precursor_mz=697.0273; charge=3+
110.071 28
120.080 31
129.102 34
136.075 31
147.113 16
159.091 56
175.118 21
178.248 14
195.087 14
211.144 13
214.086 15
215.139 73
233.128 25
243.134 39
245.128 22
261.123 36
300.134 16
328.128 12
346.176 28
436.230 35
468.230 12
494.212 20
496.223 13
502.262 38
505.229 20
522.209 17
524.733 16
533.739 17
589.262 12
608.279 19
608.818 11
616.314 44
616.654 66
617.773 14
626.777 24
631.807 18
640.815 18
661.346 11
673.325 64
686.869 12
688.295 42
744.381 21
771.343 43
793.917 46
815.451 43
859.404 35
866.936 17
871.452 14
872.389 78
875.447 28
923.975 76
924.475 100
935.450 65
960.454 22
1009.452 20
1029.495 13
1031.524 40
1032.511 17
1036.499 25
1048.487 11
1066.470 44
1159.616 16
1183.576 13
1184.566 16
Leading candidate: IEPYVDNVKSEPLLDETK
Probability: 99%
Could also be: n/a
PTMs: none
Chemical formula: C93H149N21O33
Calculated mass: 2088.0627 Da
Explained intensity: 38%
Bond coverage: 9 of 17
Observed mass: 2088.060 Da
Order taken from the database: I1-E2, N7-V8, S10-E11, P12-T17
Matched peaks:
129.102: y1-H2O
136.075: imm. Y
147.113: y1
215.139: a2
243.134: b2
589.262: PYVDN internal
616.314: y16^3
616.654: y16^3 iso1
686.869: y12^2
744.381: y13^2
793.917: y14^2
815.451: y7
866.936: y15-NH3^2
875.447: y15^2
923.975: y16^2
924.475: y16^2 iso1
1031.524: y9
1159.616: y10
Likely also present: WNNGHSLSFSTWGNPTER [z=3] - y1 175.118, y4 502.262, y6 673.325, y7 859.404, y8 960.454

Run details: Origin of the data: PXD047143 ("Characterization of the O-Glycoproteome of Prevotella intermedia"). Sample organism: Prevotella intermedia ATCC 25611 = DSM 20706. The sample: strain: ATCC 25611. The peptides result from digestion with trypsin. The data come from Orbitrap Fusion Lumos.